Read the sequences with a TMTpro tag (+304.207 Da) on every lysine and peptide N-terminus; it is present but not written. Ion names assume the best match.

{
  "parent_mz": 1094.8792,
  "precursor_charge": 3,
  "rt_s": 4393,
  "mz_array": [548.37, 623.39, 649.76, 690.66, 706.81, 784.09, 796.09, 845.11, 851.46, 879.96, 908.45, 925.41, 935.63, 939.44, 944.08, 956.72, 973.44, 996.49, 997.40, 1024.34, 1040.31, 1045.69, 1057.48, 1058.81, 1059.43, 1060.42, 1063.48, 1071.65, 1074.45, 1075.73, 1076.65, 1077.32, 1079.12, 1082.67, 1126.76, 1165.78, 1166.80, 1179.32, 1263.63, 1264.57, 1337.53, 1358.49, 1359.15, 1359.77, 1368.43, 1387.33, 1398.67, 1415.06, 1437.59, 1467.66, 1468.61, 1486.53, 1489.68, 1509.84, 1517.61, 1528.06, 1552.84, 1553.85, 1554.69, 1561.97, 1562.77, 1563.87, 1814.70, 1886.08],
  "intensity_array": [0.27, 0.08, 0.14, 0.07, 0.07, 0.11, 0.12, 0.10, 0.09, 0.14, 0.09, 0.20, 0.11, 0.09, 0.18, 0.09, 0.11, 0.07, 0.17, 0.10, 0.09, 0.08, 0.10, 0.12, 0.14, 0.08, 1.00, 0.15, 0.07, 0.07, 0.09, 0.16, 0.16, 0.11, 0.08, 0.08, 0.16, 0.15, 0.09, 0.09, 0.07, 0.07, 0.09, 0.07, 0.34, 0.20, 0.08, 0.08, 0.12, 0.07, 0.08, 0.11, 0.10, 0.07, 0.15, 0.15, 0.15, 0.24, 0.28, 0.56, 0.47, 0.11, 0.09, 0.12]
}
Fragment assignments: 548.37 -> y2 +PK; 1528.06 -> y10; 851.46 -> y12++ +SS; 879.96 -> y13++ +G; 908.45 -> y14++ +G; 944.08 -> y15++ +A; 1059.43 -> y17++ +TE; 706.81 -> y17+++; 925.41 -> b6; 996.49 -> b7 +A; 1166.80 -> b9 +VA; 1467.66 -> b12 +TEA; 1368.43 -> b24++; 1509.84 -> y10-H2O; 1057.48 -> y6 or b19++
Suggested sequence: STSSEEAVATEAGGSSLDELQEN[Deamidated]HPK (confidence 0.45); else STSSEEAVATEAGGSSLDELQ[Deamidated]ENHPK (confidence 0.40)
Protein match: Unconventional prefoldin RPB5 interactor (Uri1, Q3TLD5) | Taxon: Mus musculus

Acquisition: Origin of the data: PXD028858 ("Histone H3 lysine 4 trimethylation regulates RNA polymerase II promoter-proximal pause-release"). The biological material was derived from Mus musculus. Recorded for this sample: strain: E14 embryonic stem cells, DPY30-mAID; material: cells; extract: immunoprecipitate; mixed conditions: vehicle (DMSO) 0 h and auxin 8 h; anti-RNA polymerase II and IgG control pull-downs. Digestion protease: trypsin. Tandem mass spectra were obtained on Orbitrap Fusion Lumos by means of CID fragmentation. MS2 resolution: low (0.5 m/z tolerance).